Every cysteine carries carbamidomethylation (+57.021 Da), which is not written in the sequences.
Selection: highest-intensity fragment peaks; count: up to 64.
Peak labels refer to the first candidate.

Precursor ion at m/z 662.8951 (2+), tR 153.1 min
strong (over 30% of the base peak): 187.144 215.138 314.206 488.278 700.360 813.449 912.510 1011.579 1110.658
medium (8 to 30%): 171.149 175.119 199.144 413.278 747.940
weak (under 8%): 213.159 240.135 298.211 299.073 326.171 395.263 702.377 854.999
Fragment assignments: 175.119 y1 +R | 488.278 y4 +LAE | 700.360 y6 +PD | 813.449 y7 +L | 912.510 y8 +V | 1011.579 y9 +V | 1110.658 y10 +V | 215.138 b2 +TI | 314.206 b3 +V | 413.278 b4 +V | 395.263 b4-H2O | 187.144 a2 | 171.149 int(VV-CO) | 199.144 int(VV) | 213.159 int(IV) | 298.211 int(VVV) | 326.171 int(LPD)
Best candidate: TIVVVLPDLAER
Est. probability: 99%
Also possible: none close
PTMs: none
Molecular formula: C60H105N15O18
Error: -0.4 ppm
Matched intensity: 95%
Backbone bonds with an ion: 7 of 11
Order not shown by the fragments: T1-I2, P7-D8, L9-E11

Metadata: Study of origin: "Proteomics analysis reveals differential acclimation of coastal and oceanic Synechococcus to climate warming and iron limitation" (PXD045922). Recorded for this sample: organism: Synechococcus sp; material: cells; medium: Aquil synthetic seawater. The peptides come from proteins digested with trypsin. Mass spectrometer used: Q Exactive.